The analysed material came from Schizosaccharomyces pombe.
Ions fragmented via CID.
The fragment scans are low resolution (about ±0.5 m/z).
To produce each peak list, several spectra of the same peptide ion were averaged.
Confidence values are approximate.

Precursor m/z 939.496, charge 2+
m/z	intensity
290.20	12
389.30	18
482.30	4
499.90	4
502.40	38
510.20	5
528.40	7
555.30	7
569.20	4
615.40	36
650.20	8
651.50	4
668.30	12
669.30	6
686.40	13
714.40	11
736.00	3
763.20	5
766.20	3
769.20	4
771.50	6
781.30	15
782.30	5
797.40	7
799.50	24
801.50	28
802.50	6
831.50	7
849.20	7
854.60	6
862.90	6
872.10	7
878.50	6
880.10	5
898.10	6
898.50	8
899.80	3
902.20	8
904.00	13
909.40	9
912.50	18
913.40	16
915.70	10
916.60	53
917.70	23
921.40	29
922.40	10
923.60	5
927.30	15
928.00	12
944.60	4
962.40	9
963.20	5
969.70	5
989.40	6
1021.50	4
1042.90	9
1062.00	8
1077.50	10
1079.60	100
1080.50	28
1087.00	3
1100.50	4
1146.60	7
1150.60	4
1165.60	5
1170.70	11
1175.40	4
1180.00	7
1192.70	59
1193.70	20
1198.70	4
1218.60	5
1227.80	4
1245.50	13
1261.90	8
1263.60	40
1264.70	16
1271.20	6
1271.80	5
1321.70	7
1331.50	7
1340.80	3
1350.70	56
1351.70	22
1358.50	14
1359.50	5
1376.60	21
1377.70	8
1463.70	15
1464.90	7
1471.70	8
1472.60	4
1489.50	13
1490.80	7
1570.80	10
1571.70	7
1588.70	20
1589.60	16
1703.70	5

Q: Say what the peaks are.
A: 1079.60 -> y9 | 1192.70 -> y10 | 1350.70 -> y12 | 916.60 -> y8 | 1263.60 -> y11 or b12 | 502.40 -> y4 | 615.40 -> y5 or b6 | 801.50 -> y7 | 1080.50 -> y9 M+1 | 799.50 -> b8 | 917.70 -> y8 M+1 | 1351.70 -> y12 M+1 | 1376.60 -> b13 | 1588.70 -> b15 | 1193.70 -> y10 M+1 | 389.30 -> y3 | 1589.60 -> b15 M+1 | 1463.70 -> y13 | 781.30 -> b8-H2O | 1245.50 -> b12-H2O | 686.40 -> b7 | 290.20 -> y2 | 668.30 -> b7-H2O | 714.40 -> y6 | 1077.50 -> b10 | 1570.80 -> b15-H2O | 962.40 -> b9 | 1377.70 -> b13 M+1 | 1471.70 -> b14-H2O | 898.50 -> y8-H2O | 1146.60 -> b11-H2O | 1571.70 -> b15-H2O M+1 | 528.40 -> b5 | 771.50 -> a8 | 802.50 -> y7 M+1 | 669.30 -> b7-H2O M+1 | 1703.70 -> b16 | 782.30 -> b8-H2O M+1 | 510.20 -> b5-H2O | 944.60 -> b9-H2O | 1472.60 -> b14-H2O M+1

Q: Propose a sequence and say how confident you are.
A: VEGEISALYDSVLLVDR
ID confidence: near certain, 99%

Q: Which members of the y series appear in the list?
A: y2, y3, y4, y6, y7, y8, y9, y10, y12 and y13.

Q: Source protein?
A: Vacuolar protein sorting-associated protein 33 (vps33, Q9P7V6), residues 203 to 219.

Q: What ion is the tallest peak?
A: What appears at m/z 1079.60 is y9, namely the last 9 residues (YDSVLLVDR), charge 1+.